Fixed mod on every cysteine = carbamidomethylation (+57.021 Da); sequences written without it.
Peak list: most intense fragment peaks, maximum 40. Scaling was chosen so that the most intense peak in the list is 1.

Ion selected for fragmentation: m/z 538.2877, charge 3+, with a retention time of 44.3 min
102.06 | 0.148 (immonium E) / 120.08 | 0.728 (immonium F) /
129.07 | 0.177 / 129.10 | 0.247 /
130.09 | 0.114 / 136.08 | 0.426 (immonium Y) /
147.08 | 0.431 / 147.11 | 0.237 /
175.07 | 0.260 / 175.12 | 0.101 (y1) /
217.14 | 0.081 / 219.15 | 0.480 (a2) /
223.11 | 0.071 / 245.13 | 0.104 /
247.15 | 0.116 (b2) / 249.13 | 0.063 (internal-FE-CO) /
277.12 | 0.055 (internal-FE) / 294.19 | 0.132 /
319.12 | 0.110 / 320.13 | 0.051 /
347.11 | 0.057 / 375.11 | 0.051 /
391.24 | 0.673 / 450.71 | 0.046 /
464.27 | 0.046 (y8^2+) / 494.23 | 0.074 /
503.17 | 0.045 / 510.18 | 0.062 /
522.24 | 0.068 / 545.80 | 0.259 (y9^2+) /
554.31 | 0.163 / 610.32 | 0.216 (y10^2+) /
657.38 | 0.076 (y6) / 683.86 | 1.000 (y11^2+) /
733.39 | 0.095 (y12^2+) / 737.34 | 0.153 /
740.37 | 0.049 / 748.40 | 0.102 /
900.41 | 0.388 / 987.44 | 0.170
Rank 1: FVFEYNRPQSIGR - near certain
Modified residues: none
Formula: C74H109N21O20
Calculated mass: 1611.8158 Da
Error: +15.8 ppm
Matched intensity: 48%
Cleavages seen: 7 of 12
Protein match: Probable glycine dehydrogenase (decarboxylating) subunit 2 (gcvPB, A0A2X0QD22)
Location: 311-323
Species: Brochothrix thermosphacta

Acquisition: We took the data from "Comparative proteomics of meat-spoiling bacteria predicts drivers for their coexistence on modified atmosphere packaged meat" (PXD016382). Recorded for this sample: material: bacterial cells; medium: meat simulation medium; time: exponential growth phase. Proteolytic enzyme: trypsin. Acquisition details: instrument Q Exactive HF-X, fragmentation HCD.